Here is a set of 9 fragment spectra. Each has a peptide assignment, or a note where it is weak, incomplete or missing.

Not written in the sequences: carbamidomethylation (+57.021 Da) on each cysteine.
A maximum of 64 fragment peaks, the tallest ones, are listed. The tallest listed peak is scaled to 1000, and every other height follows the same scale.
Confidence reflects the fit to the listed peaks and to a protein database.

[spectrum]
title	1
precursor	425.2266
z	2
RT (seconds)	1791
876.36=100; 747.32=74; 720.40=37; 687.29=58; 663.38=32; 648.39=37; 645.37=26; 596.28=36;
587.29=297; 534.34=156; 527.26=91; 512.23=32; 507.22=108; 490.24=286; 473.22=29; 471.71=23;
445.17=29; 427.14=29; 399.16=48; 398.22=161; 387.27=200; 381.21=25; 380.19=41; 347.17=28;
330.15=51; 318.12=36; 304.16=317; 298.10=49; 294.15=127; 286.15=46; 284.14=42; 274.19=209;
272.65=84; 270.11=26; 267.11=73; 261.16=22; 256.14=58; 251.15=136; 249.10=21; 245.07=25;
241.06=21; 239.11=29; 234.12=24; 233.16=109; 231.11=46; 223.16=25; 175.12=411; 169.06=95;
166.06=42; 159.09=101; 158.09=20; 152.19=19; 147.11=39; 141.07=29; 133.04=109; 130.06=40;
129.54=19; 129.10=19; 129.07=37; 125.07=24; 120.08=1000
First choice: EGEFLVR
Conf.: firm
Elemental formula: C38H60N10O12 | From protein: NCK (Non-Catalytic region of tyrosine Kinase) adaptor protein family (nck-1, Q95PX0)
Identified fragments: 120.08 imm. F, 158.09 y1-NH3, 169.06 b2-H2O, 175.12 y1, 233.16 int FL-CO, 261.16 int FL, 274.19 y2, 298.10 b3-H2O, 387.27 y3, 445.17 b4-H2O, 534.34 y4, 645.37 y5-H2O, 663.38 y5, 720.40 y6

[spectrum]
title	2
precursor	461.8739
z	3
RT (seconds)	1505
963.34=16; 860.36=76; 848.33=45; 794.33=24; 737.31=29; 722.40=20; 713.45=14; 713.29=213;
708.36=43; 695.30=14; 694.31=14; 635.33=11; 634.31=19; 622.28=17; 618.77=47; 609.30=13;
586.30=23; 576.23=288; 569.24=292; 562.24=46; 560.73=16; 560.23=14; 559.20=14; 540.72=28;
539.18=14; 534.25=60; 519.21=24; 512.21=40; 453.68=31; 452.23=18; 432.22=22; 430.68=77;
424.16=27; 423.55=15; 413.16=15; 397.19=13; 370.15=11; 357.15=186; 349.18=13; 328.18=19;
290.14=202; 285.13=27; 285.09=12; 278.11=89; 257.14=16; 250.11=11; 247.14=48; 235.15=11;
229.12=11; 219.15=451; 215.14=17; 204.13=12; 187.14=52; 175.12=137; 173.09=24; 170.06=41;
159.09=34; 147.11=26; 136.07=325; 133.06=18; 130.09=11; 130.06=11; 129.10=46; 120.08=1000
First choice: FVGGYFHGNDDR
Conf.: firm
Elemental formula: C62H82N18O19 | From protein: HTH OST-type domain-containing protein (lotr-1, A5Z2T6)
Identified fragments: 120.08 imm. F, 136.07 imm. Y, 175.12 y1, 219.15 a2, 247.14 b2, 257.14 int FH-CO, 278.11 int GGY, 285.13 int FH, 290.14 y2, 357.15 y6++, 424.16 int HGND, 430.68 y7++, 512.21 y8++, 519.21 y4, 540.72 y9++, 559.20 y5-NH3, 560.23 y10-H2O++, 560.73 y10-NH3++, 569.24 y10++, 576.23 y5, 618.77 y11++, 713.29 y6, 860.36 y7

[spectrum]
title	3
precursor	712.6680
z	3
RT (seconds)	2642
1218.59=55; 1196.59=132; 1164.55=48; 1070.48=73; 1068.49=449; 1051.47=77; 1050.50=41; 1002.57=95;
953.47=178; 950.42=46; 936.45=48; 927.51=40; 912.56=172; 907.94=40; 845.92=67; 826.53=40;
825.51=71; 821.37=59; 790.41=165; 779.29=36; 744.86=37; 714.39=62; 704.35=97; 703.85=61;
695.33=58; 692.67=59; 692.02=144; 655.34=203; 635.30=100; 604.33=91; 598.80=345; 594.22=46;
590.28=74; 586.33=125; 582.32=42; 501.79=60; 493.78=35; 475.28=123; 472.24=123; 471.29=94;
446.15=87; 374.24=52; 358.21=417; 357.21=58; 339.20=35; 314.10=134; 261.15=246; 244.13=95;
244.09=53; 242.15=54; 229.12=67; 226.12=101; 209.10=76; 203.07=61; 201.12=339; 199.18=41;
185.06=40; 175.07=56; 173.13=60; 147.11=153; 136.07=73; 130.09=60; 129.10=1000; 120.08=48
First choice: DSENPEGYM(ox)NASLIQLPGGK
Conf.: good
Elemental formula: C90H142N24O34S | From protein: Protein-tyrosine-phosphatase (ptpn-22, Q95Y26)
Identified fragments: 129.10 y1-H2O, 130.09 y1-NH3, 136.07 imm. Y, 147.11 y1, 175.07 a2, 185.06 b2-H2O, 203.07 b2, 244.13 y3-NH3, 261.15 y3, 314.10 b3-H2O, 339.20 int QLP, 358.21 y4, 446.15 b4, 471.29 y5, 582.32 y6-NH3, 594.22 int PEGYM(ox), 825.51 y8, 845.92 y16++, 1068.49 precursor++

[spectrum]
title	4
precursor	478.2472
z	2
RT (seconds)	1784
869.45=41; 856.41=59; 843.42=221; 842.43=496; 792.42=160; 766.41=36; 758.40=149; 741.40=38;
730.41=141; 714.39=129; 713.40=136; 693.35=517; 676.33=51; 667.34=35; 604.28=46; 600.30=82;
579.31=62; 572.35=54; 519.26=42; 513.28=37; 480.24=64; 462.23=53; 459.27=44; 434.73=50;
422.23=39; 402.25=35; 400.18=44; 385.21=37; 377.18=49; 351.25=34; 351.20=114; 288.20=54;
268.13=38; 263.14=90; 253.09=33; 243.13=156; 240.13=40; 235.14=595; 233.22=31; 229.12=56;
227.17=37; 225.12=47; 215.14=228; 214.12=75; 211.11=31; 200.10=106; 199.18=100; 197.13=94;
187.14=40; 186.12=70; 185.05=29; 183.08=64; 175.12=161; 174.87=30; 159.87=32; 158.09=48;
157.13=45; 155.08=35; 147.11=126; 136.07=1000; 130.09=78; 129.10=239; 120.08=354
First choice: YVNVEGFK
Conf.: firm
Elemental formula: C45H66N10O13 | From protein: PID domain-containing protein (CELE_R148.5, H2KZA6)
Identified fragments: 120.08 imm. F, 129.10 y1-H2O, 130.09 y1-NH3, 136.07 imm. Y, 147.11 y1, 186.12 int VN-CO, 211.11 int VE-H2O, 214.12 int VN, 229.12 int VE, 235.14 a2, 263.14 b2, 351.20 y3, 377.18 b3, 400.18 int NVEG, 462.23 y4-H2O, 480.24 y4, 579.31 y5, 676.33 y6-NH3, 693.35 y6, 792.42 y7

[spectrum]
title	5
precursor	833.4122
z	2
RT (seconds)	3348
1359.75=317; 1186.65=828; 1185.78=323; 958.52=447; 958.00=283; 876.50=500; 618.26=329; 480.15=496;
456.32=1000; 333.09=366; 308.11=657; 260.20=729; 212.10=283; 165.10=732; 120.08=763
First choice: FCGDPNVCFIPVLK
Conf.: good
Elemental formula: C76H116N18O20S2 | From protein: AB hydrolase-1 domain-containing protein (CELE_K01A2.5, Q9TZ58)
Identified fragments: 120.08 imm. F, 212.10 int PN, 260.20 y2, 308.11 b2, 333.09 int CGD, 456.32 y4, 480.15 b4, 876.50 y7, 1186.65 y10

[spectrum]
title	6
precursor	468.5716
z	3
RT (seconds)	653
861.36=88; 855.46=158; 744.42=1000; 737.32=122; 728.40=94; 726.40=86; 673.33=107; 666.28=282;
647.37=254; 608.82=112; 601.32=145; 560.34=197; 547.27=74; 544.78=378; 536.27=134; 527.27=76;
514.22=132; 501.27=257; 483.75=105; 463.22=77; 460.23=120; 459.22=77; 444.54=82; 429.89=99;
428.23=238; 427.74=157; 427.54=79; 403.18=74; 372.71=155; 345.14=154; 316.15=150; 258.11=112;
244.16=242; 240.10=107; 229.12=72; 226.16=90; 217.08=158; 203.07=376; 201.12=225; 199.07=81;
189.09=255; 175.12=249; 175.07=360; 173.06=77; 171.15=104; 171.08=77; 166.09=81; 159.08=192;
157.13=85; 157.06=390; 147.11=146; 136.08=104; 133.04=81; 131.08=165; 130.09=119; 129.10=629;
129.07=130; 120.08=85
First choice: SDLSEQPSTSKPK
Conf.: firm
Elemental formula: C58H98N16O24 | From protein: m7GpppN-mRNA hydrolase dcap-2 (dcap-2, O62255)
Identified fragments: 129.10 y1-H2O, 130.09 y1-NH3, 147.11 y1, 171.08 int ST-H2O, 175.07 a2, 189.09 int ST, 199.07 int SE-H2O, 201.12 int LS, 203.07 b2, 217.08 int SE, 226.16 y2-H2O, 229.12 int DL, 240.10 int EQ-H2O, 244.16 y2, 258.11 int EQ, 316.15 b3, 345.14 int SEQ, 372.71 y7++, 403.18 b4, 427.74 y8-H2O++, 428.23 y8-NH3++, 501.27 y9++, 536.27 y10-NH3++, 544.78 y10++, 560.34 y5, 601.32 y11++, 647.37 y6, 726.40 y7-H2O, 744.42 y7

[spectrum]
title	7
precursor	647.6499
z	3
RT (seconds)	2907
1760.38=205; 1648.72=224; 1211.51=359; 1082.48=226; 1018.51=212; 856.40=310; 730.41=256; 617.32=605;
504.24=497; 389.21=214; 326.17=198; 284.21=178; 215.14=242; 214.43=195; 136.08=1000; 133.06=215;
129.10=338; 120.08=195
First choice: YGNLGHVDPEELLDVDR
Conf.: good
Elemental formula: C84H129N23O30 | From protein: TIP41-like protein (C02C2.6, P34274)
Identified fragments: 136.08 imm. Y, 389.21 y3, 504.24 y4, 617.32 y5, 730.41 y6, 856.40 b8, 1082.48 b10, 1211.51 b11

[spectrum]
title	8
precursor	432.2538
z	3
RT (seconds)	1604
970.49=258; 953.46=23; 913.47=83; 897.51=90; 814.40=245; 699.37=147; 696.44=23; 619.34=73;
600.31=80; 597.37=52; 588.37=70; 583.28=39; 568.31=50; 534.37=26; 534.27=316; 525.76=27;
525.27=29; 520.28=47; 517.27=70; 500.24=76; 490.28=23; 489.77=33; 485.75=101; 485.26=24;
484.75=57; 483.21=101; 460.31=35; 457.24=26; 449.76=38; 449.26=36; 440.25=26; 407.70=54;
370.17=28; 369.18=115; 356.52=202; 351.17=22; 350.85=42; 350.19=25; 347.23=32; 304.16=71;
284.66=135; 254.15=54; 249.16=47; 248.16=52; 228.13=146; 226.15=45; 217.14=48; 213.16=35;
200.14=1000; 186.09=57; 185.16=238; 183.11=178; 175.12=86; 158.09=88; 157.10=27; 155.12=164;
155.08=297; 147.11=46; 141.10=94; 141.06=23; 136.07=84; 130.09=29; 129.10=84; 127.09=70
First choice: VLNASNVHLVTK
Conf.: good
Elemental formula: C57H99N17O17 | From protein: Ankyrin repeat domain-containing protein (C18F10.7, Q18099)
Identified fragments: 129.10 y1-H2O, 130.09 y1-NH3, 147.11 y1, 185.16 a2, 213.16 b2, 248.16 y2, 347.23 y3, 440.25 y8-H2O++, 449.26 y8++, 449.76 y8++ isotope, 460.31 y4, 485.26 b5, 597.37 y5, 696.44 y6, 897.51 y8

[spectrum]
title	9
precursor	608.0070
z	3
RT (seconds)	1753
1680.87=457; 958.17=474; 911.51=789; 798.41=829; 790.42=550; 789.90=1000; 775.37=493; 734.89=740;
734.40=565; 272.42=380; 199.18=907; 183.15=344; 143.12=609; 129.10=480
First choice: LLQNANEKPIEAVSAPK
Conf.: tentative
Identified fragments: 129.10 y1-H2O, 199.18 a2, 734.40 y14++, 789.90 y15-NH3++, 798.41 y15++, 911.51 b8

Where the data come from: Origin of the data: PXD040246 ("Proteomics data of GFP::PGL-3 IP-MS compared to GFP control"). The sample was sourced from Caenorhabditis elegans. Experimental condition: material: embryos; treatment: heat stress (26 °C); extract: GFP-Trap immunoprecipitation. Enzyme used for proteolysis: trypsin. Measured on Orbitrap Exploris 480 (HCD).